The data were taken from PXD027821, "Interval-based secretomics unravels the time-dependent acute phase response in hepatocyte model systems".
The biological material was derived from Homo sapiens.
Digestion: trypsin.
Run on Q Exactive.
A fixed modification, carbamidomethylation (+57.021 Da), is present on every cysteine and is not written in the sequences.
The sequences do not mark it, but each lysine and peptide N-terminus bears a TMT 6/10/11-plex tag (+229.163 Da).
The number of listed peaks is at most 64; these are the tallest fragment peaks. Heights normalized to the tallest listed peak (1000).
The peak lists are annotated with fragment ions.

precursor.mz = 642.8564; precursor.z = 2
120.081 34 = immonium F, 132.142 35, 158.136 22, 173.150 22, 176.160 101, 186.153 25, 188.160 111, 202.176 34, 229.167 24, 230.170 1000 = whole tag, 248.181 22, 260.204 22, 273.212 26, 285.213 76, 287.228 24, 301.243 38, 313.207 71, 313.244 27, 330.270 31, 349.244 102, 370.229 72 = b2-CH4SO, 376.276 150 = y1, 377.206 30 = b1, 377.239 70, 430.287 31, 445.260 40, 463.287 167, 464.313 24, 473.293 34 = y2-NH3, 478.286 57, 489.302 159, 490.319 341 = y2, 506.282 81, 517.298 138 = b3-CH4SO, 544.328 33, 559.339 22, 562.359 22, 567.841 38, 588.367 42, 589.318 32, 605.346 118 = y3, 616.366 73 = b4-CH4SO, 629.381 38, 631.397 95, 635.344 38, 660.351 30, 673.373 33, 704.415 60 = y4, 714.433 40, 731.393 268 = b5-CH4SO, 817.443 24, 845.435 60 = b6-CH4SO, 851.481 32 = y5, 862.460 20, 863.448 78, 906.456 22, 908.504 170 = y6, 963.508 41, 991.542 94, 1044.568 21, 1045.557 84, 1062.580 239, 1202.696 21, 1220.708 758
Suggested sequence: M(+15.99)GFVDNK (prob. 99%)
PTMs: oxidation on M1
Elemental formula: C51[13C]8H95N11[15N]2O16S
Calculated mass: 1283.6950 Da
Precursor mass error: +2.6 ppm
Matched intensity: 44%
From protein: Dipeptidyl peptidase 4 (DPP4, P27487)
Precursor neutral mass: 1283.698 Da